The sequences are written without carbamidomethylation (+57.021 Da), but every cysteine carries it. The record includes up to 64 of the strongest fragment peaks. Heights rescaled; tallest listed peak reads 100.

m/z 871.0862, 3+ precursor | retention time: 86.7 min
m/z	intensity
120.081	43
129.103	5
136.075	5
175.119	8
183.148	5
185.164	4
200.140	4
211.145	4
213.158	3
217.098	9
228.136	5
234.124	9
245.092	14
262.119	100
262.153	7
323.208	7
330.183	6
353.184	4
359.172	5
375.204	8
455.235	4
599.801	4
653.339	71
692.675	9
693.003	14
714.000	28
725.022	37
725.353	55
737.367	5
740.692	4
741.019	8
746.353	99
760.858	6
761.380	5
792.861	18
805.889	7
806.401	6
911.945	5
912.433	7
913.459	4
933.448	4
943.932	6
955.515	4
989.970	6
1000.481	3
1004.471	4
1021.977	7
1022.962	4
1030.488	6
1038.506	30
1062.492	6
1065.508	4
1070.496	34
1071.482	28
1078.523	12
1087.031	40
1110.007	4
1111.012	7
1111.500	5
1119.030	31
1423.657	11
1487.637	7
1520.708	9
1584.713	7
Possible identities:
#1 FNLPPGVM[Oxidation]EHFETATRDPSFFR (prob. 90%)
PTMs: oxidation on M8
Monoisotopic mass: 2610.2325 Da
Share of listed intensity explained: 56%
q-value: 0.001
Observed mass: 2610.237 Da
Ions assigned: 120.081: imm(F), 175.119: y1, 234.124: a2, 245.092: b2-NH3, 262.119: b2, 375.204: b3, 455.235: b4-NH3, 653.339: y5, 737.367: y12++, 746.353: y19+++, 805.889: y13++, 943.932: y15++, 989.970: y17-CH4SO++, 1021.977: y17++, 1038.506: y18-CH4SO++, 1070.496: y18++, 1087.031: y19-CH4SO++, 1119.030: y19++

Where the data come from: Enzymatic digestion was performed using trypsin. Spectrometer: Q Exactive HF.